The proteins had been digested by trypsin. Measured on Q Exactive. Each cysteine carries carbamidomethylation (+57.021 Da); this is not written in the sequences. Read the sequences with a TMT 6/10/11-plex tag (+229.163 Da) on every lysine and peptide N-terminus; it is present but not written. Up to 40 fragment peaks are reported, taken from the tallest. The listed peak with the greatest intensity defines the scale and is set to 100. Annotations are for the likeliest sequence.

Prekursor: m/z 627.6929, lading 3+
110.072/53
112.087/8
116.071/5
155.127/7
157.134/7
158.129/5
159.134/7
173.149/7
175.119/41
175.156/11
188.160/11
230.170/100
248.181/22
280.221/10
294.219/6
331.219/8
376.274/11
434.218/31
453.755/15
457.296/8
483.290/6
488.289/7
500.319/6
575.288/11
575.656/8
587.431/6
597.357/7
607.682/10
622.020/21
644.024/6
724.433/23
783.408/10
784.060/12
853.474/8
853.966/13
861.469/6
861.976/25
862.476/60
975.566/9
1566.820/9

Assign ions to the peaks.
y1 at 175.12 | y3 at 434.22 | y5²⁺ at 453.76 | b1 at 587.43 | b1²⁺ at 294.22 | b4 at 975.57 | b4²⁺ at 488.29 | b6²⁺ at 724.43 | b8²⁺ at 853.97 | p-NH3³⁺ at 622.02 | R-NH3 immonium at 112.09 | whole tag at 230.17

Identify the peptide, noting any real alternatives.
KICDKDVCR
Assignment confidence: good

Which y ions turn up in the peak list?
y1, y3 and y5.

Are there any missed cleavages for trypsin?
2 missed: after K1 and K5.

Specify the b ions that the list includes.
b1, b4, b6 and b8.